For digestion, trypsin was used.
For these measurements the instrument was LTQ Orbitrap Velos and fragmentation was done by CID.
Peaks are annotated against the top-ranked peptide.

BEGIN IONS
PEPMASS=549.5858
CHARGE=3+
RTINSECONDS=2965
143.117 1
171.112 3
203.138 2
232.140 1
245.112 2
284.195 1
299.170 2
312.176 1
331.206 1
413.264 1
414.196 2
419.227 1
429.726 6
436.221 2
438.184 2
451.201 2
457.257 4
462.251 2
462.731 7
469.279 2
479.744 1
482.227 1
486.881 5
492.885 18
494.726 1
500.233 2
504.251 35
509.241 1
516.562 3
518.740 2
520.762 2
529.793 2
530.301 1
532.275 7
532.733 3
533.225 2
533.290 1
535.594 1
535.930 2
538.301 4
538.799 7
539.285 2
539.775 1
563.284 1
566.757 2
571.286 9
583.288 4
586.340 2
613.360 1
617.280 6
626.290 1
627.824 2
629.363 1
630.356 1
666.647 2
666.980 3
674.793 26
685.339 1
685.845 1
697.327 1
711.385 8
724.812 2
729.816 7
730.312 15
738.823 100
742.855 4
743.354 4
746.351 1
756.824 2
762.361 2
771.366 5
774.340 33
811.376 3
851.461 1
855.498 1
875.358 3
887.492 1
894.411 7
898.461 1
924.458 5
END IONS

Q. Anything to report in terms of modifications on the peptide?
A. No, none.

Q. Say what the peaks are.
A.
m/z 143.12: a2
m/z 171.11: b2
m/z 299.17: b3
m/z 414.20: b4
m/z 436.22: y4
m/z 451.20: b8++
m/z 492.89: y12+++
m/z 500.23: y8-H2O++
m/z 509.24: y8++
m/z 516.56: y13+++
m/z 532.73: b9++
m/z 566.76: y9++
m/z 583.29: y5
m/z 617.28: y10++
m/z 674.79: y11++
m/z 729.82: y12-H2O++
m/z 730.31: y12-NH3++
m/z 738.82: y12++
m/z 746.35: y6
m/z 774.34: y13++

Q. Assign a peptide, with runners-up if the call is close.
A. VAQDTDRDYFMSAK
Confidence: confident